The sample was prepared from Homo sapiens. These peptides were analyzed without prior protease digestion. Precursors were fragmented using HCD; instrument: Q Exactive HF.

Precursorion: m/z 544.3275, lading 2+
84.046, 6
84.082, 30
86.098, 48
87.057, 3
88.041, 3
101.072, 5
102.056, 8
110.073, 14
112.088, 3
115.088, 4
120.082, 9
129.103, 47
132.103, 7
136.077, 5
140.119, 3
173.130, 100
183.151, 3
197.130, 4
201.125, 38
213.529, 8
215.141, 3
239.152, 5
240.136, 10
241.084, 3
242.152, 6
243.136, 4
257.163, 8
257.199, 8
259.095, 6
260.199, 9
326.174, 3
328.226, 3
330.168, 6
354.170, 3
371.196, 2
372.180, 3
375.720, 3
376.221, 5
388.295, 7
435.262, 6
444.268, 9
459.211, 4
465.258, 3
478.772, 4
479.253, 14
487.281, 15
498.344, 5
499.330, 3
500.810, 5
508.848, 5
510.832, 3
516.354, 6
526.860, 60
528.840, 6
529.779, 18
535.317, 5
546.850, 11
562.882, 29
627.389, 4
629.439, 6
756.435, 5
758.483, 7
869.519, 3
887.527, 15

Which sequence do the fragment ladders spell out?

A precursor at m/z 544.3275 with charge 2+ means a neutral mass of 1086.640 Da.

Starting from water plus a proton (19.018), the y series reads from the C-terminus:
y1 132.103: +113.085 = L/I
y2 260.199: +128.096 = K
y3 388.295: +128.096 = K
y4 516.354: +128.059 = Q
y5 629.439: +113.085 = L/I
y6 758.483: +129.044 = E
y7 887.527: +129.044 = E
From the last y ion to the whole peptide (MH+): 200.12 = a gap (could be L/I + S, or T + V, in either order)

b-ion series, N-terminus onward, starting at 1.007 (a proton):
b2 201.125: +200.118 = a gap (could be L/I + S, or T + V, in either order)
b3 330.168: +129.043 = E
b4 459.211: +129.043 = E

Combined: [gap 200.118]EELQKKL. These steps give only the mass of each gap. Any L could be I.

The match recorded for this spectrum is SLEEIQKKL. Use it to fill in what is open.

200.118 Da is SL, whose residues add up to 200.116.
Total: 1086.628 Da calculated, 1086.640 Da from the precursor.

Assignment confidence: 0.99
Assignments: y1 +L = 132.103, y2 +K = 260.199, y3 +K = 388.295, y4 +Q = 516.354, y5 +I = 629.439, y6 +E = 758.483, y7 +E = 887.527, y7^2+ = 444.268, y8^2+ +L = 500.810, b2 +SL = 201.125, b3 +E = 330.168, b4 +E = 459.211, y4-H2O = 498.344, y4-NH3 = 499.330, y7-H2O = 869.519, y7-H2O^2+ = 435.262, a2 = 173.130, precursor-H2O^2+ = 535.317, int(LE-CO) = 215.141, int(EE-H2O) = 241.084, int(IQ) = 242.152, int(LE) = 243.136, int(QK) = 257.163, int(KK) = 257.199, int(EE) = 259.095, int(LEE-H2O) = 354.170, int(EIQ) = 371.196, int(LEE) = 372.180, immonium E-H2O = 84.046, immonium K-NH3 = 84.082, immonium L/I = 86.098, immonium Q = 101.072, immonium E = 102.056